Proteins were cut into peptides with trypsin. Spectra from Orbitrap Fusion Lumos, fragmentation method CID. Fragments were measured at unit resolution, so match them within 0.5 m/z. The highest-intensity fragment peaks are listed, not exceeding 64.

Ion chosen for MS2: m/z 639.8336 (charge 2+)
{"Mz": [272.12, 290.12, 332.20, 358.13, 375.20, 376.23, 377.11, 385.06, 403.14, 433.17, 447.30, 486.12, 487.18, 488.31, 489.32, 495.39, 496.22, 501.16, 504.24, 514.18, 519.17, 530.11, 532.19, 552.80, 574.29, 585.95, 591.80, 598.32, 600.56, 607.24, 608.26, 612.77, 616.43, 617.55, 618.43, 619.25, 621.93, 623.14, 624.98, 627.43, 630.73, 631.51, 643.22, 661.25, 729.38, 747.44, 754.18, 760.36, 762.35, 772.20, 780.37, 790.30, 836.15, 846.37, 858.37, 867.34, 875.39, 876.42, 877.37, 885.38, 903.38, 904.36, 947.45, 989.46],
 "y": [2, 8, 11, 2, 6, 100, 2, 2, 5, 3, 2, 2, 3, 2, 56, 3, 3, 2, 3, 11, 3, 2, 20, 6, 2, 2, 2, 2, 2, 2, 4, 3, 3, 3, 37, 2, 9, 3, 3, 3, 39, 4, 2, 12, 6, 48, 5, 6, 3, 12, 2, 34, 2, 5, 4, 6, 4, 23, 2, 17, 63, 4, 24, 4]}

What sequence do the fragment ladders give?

The precursor is at m/z 639.8336, its charge is 2+, and its neutral mass is 1277.653 Da.

y ladder (C-terminus first), start = water + proton (19.018):
y1 376.23: +357.21 = K(+229.16)
y2 489.32: +113.09 = L/I
y3 618.43: +129.11 = E
y4 747.44: +129.01 = E
y5 876.42: +128.98 = E
y6 989.46: +113.04 = L/I
Step from the last y ion to MH+: 289.20 = maybe C(+57.02) + E; order not shown

Reading from the N-terminal end, the b series starts at a proton (1.007):
b(n) 290.12: +289.11 = maybe C(+57.02) + E; order not shown
b(n) 403.14: +113.02 = L/I
b(n) 532.19: +129.05 = E
b(n) 661.25: +129.06 = E
b(n) 790.30: +129.05 = E
b(n) 903.38: +113.08 = L/I
From the end of the b ladder to the whole peptide (MH+, less water): 357.27 = K(+229.16)

Putting the steps together: (289.11 Da)LEEELK(+229.16). This is not a full sequence. Each L may be isoleucine.

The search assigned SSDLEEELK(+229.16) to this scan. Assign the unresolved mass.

289.11: SSD, 289.091 by calculation
Calculated mass 1277.655 Da; observed 1277.653 Da.

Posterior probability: 99%
Identified fragments: 272.12 is b3-H2O, 290.12 is b3, 375.20 is a4, 376.23 is y1, 377.11 is y1 iso1, 403.14 is b4, 489.32 is y2, 495.39 is y6^2+, 504.24 is a5, 514.18 is b5-H2O, 532.19 is b5, 552.80 is y7^2+, 618.43 is y3, 619.25 is y3 iso1, 630.73 is precursor-H2O^2+, 643.22 is b6-H2O, 661.25 is b6, 729.38 is y4-H2O, 747.44 is y4, 762.35 is a7, 772.20 is b7-H2O, 790.30 is b7, 858.37 is y5-H2O, 875.39 is a8, 876.42 is y5, 877.37 is y5 iso1, 885.38 is b8-H2O, 903.38 is b8, 904.36 is b8 iso1, 989.46 is y6